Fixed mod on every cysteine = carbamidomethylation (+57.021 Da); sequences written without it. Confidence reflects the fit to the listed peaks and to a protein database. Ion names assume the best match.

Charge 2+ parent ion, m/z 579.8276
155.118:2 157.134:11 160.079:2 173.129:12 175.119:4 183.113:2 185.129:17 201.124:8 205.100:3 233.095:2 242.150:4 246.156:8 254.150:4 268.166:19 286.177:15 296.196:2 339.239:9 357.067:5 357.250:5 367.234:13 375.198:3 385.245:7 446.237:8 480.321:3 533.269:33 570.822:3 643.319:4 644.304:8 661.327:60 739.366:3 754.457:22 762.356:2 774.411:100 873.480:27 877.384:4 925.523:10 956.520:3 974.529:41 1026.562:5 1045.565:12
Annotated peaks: 175.119 [y1], 246.156 [y2], 375.198 [y3], 446.237 [y4], 533.269 [y5], 661.327 [y6], 774.411 [y7], 873.480 [y8], 974.529 [y9], 1045.565 [y10], 185.129 [b2], 286.177 [b3], 385.245 [b4], 643.319 [y6-H2O], 644.304 [y6-NH3], 956.520 [y9-H2O], 268.166 [b3-H2O], 367.234 [b4-H2O], 480.321 [b5-H2O], 157.134 [a2], 357.250 [a4], 570.822 [prec-H2O^2], 173.129 [internal-TV-CO], 183.113 [internal-TV-H2O], 201.124 [internal-TV], 242.150 [internal-LQ]
Proposed peptide: LATVLQSAEAR (0.99)
PTMs: none; Chemical formula: C49H87N15O17; Theoretical neutral mass: 1157.6404 Da; Precursor error: +0.2 ppm; Protein match: Uncharacterized protein LOC113505025 (LOC113505025, A0A7E5WRU3); Taxon: Trichoplusia ni; Precursor neutral mass: 1157.641 Da; Stretches of unproven order: none

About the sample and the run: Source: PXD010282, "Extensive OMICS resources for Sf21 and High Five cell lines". The study covers Spodoptera frugiperda and Trichoplusia ni. Sample conditions: strain: High Five; material: cells; extract: tryptic peptides, high pH reversed-phase prefractionated; method: MaxQuant Andromeda peak list, HCD FTMS. The peptides result from digestion with trypsin. Charge deconvolution was applied to those fragments whose charge was readable.